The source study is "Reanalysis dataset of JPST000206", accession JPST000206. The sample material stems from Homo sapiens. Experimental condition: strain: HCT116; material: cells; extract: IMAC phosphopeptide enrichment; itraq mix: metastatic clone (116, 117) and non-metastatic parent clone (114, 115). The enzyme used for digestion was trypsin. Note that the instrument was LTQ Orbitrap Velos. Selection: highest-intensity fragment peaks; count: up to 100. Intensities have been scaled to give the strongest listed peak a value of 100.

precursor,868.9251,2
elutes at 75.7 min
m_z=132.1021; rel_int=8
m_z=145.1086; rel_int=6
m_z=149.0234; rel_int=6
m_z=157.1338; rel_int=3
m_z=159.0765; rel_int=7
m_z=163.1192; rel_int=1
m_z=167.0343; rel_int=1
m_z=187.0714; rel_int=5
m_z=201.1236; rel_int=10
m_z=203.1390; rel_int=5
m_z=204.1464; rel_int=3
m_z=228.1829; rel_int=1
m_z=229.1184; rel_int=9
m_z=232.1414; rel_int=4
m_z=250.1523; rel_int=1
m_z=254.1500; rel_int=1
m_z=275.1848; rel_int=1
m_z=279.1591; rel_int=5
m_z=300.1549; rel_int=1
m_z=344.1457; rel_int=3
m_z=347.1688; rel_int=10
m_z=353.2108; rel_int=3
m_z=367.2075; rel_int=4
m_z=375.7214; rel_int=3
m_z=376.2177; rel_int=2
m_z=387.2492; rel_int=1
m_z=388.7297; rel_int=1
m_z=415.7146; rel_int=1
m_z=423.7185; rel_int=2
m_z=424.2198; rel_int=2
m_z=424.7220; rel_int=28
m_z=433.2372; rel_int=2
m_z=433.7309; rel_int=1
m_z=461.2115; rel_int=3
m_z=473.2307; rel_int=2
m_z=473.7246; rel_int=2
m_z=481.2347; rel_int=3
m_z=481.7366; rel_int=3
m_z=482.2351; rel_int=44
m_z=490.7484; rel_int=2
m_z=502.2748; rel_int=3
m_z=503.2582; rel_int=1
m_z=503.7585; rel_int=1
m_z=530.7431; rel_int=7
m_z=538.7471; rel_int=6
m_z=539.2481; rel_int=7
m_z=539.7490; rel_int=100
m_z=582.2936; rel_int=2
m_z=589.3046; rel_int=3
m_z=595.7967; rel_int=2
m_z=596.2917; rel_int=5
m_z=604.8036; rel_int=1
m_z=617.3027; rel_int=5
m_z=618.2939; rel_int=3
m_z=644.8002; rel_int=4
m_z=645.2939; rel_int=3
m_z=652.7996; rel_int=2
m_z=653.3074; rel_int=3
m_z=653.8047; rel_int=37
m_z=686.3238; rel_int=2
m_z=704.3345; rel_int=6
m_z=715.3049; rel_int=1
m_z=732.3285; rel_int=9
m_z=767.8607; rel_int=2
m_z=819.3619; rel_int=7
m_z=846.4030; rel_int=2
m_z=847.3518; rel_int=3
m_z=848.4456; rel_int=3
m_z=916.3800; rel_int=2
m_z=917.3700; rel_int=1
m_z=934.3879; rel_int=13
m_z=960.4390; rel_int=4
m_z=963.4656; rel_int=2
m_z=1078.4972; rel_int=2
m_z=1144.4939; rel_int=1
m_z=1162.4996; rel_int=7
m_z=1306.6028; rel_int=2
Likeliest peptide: [iTRAQ4plex]-SDNK[iTRAQ4plex]DDDIDIDAI, 99%
Formula: C66[13C]6H117N17[15N]2O30
Theoretical neutral mass: 1735.8356 Da
Share of listed intensity explained: 64%
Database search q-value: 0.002
Protein: Eukaryotic translation initiation factor 5 (EIF5, P55010)
Location: 419-431
Protein's organism: Homo sapiens
Order taken from the database: K4-D6, I10-D11
Marked peaks:
m/z 132.1021: y(1)
m/z 145.1086: whole tag
m/z 159.0765: internal DA-CO
m/z 187.0714: internal DA
m/z 201.1236: internal DI-CO
m/z 203.1390: y(2)
m/z 204.1464: a(1)
m/z 229.1184: internal DI
m/z 232.1414: b(1)
m/z 300.1549: y(3)-H2O
m/z 344.1457: internal DDI
m/z 347.1688: b(2)
m/z 387.2492: internal NK[iTRAQ4plex]
m/z 461.2115: b(3)
m/z 473.2307: b(6)-H2O^2
m/z 473.7246: b(6)-NH3^2
m/z 482.2351: b(6)^2
m/z 502.2748: internal DNK[iTRAQ4plex]
m/z 503.2582: internal K[iTRAQ4plex]DD
m/z 530.7431: b(7)-H2O^2
m/z 539.7490: b(7)^2
m/z 596.2917: b(8)^2
m/z 617.3027: internal DNK[iTRAQ4plex]D
m/z 618.2939: internal K[iTRAQ4plex]DDD
m/z 644.8002: b(9)-H2O^2
m/z 645.2939: b(9)-NH3^2
m/z 653.8047: b(9)^2
m/z 767.8607: b(11)^2
m/z 963.4656: b(6)
m/z 1078.4972: b(7)
m/z 1306.6028: b(9)